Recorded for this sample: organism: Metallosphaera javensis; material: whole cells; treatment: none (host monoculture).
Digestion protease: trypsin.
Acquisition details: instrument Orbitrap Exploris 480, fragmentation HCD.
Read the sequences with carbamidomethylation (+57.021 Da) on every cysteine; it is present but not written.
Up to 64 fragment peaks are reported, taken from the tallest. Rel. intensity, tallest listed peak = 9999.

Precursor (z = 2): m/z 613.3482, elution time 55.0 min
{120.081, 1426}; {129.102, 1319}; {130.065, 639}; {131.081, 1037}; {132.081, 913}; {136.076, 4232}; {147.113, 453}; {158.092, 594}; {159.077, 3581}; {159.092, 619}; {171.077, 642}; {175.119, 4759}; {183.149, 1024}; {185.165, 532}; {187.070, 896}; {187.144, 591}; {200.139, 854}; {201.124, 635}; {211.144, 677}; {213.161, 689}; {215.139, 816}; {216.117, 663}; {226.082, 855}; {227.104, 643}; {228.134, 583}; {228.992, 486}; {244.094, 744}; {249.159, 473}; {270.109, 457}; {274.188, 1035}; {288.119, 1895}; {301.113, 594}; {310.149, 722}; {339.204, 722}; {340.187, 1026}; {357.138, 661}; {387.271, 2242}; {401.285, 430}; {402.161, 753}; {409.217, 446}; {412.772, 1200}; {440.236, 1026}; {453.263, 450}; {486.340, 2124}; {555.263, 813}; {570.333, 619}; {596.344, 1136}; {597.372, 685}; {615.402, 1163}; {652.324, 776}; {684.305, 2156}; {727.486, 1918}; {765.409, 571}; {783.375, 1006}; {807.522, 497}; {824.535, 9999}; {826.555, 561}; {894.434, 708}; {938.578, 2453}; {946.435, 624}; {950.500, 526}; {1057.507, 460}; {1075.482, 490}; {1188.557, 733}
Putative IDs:
  TGQ[Deamidated]NPLQVLVR | 0.70
  TGQ[Deamidated]NPIQVLVR | 0.25
Leucine and isoleucine cannot be told apart here.
Fragment annotation, assuming the first: 175.12 -> y1, 274.19 -> y2, 387.27 -> y3, 486.34 -> y4, 727.49 -> y6, 824.54 -> y7, 412.77 -> y7^2+, 938.58 -> y8, 159.08 -> b2, 288.12 -> b3, 402.16 -> b4, 158.09 -> y1-17, 597.37 -> y5-17, 270.11 -> b3-18, 131.08 -> a2, 183.15 -> PL-28 internal, 185.17 -> VL-28 internal, 187.07 -> GQ[Deamidated] internal, 200.14 -> QV-28 internal, 211.14 -> PL internal, 213.16 -> VL internal, 228.13 -> QV internal, 244.09 -> Q[Deamidated]N internal, 301.11 -> GQ[Deamidated]N internal, 339.20 -> PLQ internal